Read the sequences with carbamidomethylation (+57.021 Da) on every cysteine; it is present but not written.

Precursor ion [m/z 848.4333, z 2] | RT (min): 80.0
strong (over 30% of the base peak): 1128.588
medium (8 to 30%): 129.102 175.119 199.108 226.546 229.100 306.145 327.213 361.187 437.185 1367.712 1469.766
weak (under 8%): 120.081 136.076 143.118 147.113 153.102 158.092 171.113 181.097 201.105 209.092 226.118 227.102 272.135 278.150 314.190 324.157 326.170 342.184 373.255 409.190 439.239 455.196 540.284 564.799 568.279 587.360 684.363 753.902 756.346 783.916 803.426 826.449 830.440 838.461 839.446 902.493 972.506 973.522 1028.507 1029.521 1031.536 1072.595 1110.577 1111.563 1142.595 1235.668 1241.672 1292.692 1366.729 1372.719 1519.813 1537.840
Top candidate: EPPMLPEVSEVDVVR - 0.99
PTMs: none | Monoisotopic mass: 1694.8549 Da | Precursor error: -1.7 ppm | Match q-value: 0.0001 | Protein's organism: Fervidobacterium pennivorans | Order taken from the database: S9-D12
Assigned peaks:
mz,ion
175.12,y1
373.26,y3
803.43,y7
902.49,y8
1031.54,y9
1128.59,y10
564.80,y10(2+)
1241.67,y11
1372.72,y12
1469.77,y13
783.92,y14(2+)
227.10,b2
324.16,b3
455.20,b4
568.28,b5
158.09,y1-NH3
1110.58,y10-H2O
1111.56,y10-NH3
209.09,b2-H2O
306.15,b3-H2O
437.19,b4-H2O
199.11,a2
540.28,a5
201.11,internal PM-CO
229.10,internal PM
326.17,internal PEV
342.18,internal PML
439.24,internal PPML

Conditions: Origin (species): Fervidobacterium pennivorans DSM 9078. Recorded for this sample: strain: DSM 9078; genome: CP003260. Protease: trypsin. The data come from Orbitrap Exploris 480.